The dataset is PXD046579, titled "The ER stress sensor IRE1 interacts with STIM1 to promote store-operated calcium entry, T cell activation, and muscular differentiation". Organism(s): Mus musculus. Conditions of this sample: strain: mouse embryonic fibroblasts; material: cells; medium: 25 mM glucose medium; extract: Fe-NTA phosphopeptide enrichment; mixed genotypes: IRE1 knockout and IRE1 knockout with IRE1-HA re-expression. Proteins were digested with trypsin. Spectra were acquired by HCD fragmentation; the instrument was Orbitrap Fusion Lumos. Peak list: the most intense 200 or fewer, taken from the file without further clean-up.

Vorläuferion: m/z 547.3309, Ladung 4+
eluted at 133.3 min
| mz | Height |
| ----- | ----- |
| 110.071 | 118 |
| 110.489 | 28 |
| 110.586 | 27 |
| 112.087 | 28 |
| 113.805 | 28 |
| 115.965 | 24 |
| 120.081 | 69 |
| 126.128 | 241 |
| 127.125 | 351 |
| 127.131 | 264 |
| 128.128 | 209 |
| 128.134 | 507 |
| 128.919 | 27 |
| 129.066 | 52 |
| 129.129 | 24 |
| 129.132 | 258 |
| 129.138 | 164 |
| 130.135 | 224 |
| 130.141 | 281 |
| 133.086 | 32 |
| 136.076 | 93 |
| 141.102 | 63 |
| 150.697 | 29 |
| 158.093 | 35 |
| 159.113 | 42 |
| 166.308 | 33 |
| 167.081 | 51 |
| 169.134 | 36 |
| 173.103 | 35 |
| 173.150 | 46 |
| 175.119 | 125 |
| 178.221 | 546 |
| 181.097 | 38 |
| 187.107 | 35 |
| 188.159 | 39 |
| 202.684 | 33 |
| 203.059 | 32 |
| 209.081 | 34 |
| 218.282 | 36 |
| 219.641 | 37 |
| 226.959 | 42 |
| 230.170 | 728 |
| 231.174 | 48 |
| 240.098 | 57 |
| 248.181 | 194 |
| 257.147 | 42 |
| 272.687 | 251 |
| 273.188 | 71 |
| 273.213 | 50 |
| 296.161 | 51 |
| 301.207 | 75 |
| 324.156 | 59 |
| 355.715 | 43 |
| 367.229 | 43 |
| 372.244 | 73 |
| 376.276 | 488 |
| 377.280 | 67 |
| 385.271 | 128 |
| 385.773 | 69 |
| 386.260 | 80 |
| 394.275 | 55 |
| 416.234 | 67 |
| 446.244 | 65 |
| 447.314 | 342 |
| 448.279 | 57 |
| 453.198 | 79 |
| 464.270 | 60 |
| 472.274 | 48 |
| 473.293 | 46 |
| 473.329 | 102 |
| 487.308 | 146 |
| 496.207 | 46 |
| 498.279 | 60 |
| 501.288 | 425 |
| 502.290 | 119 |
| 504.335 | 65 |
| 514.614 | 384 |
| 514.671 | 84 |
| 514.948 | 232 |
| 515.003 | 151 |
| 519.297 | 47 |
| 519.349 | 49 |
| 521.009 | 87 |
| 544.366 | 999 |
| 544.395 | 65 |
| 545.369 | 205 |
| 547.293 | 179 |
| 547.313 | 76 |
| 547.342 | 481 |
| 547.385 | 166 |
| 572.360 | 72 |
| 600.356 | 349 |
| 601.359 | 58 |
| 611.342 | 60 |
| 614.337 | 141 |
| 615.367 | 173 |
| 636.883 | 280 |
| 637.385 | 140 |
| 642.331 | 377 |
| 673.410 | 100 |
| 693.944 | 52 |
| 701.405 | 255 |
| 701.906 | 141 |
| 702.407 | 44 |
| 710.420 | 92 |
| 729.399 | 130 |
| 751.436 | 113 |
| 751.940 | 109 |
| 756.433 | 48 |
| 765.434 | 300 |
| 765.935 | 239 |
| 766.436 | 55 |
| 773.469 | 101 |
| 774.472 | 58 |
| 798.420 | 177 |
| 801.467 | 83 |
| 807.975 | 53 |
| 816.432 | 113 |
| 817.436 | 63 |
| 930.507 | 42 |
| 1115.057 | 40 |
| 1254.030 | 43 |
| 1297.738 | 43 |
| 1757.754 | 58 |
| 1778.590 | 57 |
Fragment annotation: y1 = 376.276; y2 = 447.314; y3 = 544.366; y3^2+ = 272.687; b1 = 301.207; b2 = 372.244; b3 = 501.288; b4 = 600.356; b5 = 729.399; b6 = 816.432; b8^2+ = 636.883; b9^2+ = 701.405; b10^2+ = 765.434; b6-18 = 798.420; b10-18^2+ = 756.433; a1 = 273.213; a3 = 473.293; a4 = 572.360; K(+229.16)EQ internal = 615.367; ESVK(+229.16) internal = 673.410; cleaved tag = 230.170; tag reporter = 126.128; tag reporter = 127.125; tag reporter = 127.131; tag reporter = 128.128; tag reporter = 128.134; tag reporter = 129.129; tag reporter = 129.132; tag reporter = 129.138; tag reporter = 130.135; tag reporter = 130.141; cleaved tag 13C = 231.174; y3^2+ 13C = 273.188; y1 13C = 377.280; b3 13C = 502.290; y3 13C = 545.369; b4 13C = 601.359; b8^2+ 13C = 637.385; b9^2+ 13C = 701.906; b9^2+ 13C2 = 702.407; b10^2+ 13C = 765.935; b10^2+ 13C2 = 766.436; b6 13C = 817.436
Call: (+229.16)-AAEVESVK(+229.16)EQLPAK(+229.16)
Confidence in the match: 99%
Elemental formula: C89[13C]12H171N20[15N]3O29; Theoretical neutral mass: 2185.2927 Da; Precursor error: +0.8 ppm; Neutral mass: 2185.294 Da